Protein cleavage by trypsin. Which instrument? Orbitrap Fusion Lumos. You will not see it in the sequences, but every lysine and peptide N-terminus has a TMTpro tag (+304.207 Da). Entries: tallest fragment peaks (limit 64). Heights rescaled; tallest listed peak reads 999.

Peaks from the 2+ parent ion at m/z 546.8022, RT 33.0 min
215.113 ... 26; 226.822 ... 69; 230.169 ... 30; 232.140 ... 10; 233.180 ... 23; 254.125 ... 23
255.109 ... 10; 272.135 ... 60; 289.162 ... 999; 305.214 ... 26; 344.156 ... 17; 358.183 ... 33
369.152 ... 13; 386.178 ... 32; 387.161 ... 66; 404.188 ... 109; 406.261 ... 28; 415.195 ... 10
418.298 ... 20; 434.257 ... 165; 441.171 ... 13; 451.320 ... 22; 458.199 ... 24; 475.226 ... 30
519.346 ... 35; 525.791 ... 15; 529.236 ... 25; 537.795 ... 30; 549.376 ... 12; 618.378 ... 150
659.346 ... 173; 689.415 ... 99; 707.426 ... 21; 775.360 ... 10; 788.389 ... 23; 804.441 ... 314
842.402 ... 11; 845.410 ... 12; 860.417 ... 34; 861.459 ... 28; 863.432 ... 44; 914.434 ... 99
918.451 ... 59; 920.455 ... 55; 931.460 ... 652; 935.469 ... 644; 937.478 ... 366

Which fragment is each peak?
y(2) +GR at 232.140 | y(3) +G at 289.162 | y(4) +N[+0.9840] at 404.188 | y(5) +A at 475.226 | y(7) +IA at 659.346 | b(1) +E at 434.257 | b(3) +IA at 618.378 | b(4) +A at 689.415 | b(5) +N[+0.9840] at 804.441 | b(6) +G at 861.459 | y(2)-NH3 at 215.113 | y(3)-NH3 at 272.135 | y(4)-H2O at 386.178 | y(4)-NH3 at 387.161 | y(5)-NH3 at 458.199 | y(6)-NH3 at 529.236 | a(1) at 406.261 | a(2) at 519.346 | precursor-H2O(2+) at 537.795 | intact tag at 305.214

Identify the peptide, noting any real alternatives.
  EIAAN[+0.9840]GGR - 0.99

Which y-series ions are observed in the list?
y2, y3, y4, y5 and y7.

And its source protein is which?
Small ribosomal subunit protein uS2 (rpsB, Q6MGY6), residues 59 to 66.

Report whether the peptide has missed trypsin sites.
No.

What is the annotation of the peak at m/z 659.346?
m/z 659.346, ion y(7), the last 7 residues (IAANGGR), charge 1+.